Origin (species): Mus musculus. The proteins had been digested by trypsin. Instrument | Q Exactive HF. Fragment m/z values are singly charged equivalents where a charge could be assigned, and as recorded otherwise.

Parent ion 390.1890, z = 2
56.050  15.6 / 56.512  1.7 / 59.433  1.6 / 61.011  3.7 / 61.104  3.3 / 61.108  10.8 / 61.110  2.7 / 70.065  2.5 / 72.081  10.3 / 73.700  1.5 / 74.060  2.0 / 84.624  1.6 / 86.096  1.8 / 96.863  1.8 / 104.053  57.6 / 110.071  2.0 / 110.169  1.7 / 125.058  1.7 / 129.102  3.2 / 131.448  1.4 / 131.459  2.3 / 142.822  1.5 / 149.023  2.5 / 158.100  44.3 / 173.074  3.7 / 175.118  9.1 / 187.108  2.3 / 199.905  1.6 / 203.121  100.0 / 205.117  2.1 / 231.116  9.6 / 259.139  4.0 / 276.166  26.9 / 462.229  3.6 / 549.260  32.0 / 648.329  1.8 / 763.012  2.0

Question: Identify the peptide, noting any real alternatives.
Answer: MVSGETR
Reliability: 95%

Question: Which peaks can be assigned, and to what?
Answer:
203.121 a2
104.053 imm. M
549.260 y5
276.166 y2
72.081 imm. V
231.116 b2
175.118 y1
259.139 y2-NH3
462.229 y4
187.108 int. VS
74.060 imm. T
648.329 y6

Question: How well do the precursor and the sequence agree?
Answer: Calculated m/z: 390.1894; error: -1.1 ppm.

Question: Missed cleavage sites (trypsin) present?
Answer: None were missed.